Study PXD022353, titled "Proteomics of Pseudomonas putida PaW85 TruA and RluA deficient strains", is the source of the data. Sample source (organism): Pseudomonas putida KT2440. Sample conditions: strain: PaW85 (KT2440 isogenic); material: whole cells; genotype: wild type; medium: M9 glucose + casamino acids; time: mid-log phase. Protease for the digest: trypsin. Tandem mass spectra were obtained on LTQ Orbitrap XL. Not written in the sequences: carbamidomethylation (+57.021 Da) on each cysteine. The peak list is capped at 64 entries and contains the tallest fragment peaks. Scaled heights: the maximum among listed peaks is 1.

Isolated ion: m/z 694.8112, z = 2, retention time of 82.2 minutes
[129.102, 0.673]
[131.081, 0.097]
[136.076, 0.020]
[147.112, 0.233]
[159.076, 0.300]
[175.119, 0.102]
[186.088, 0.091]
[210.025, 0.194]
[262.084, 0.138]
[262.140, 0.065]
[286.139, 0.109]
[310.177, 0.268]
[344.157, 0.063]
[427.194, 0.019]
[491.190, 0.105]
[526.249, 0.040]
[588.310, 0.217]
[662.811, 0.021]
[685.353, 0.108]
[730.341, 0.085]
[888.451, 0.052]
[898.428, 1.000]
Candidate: SAANM[Oxidation]PAGFTDYK, very high, 99%
Molecular formula: C60H89N15O21S
Monoisotopic mass: 1387.6078 Da
Matched intensity: 79%
Cleavages seen: 7 of 12
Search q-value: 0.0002
Organism: Pseudomonas putida
Residues whose order the peaks leave open: S1-A2, A3-N4, P6-A7, G8-F9, T10-D11
Fragment assignments: y1 at 147.112, y2 at 310.177, y4 at 526.249, y6 at 730.341, y8 at 898.428, b2 at 159.076, b4 at 344.157, b5 at 491.190, y1-H2O at 129.102, b5-CH4SO at 427.194, a2 at 131.081, parent-CH4SO 2+ at 662.811, internal-AN at 186.088, internal-NM[Oxidation] at 262.084, Imm-Y at 136.076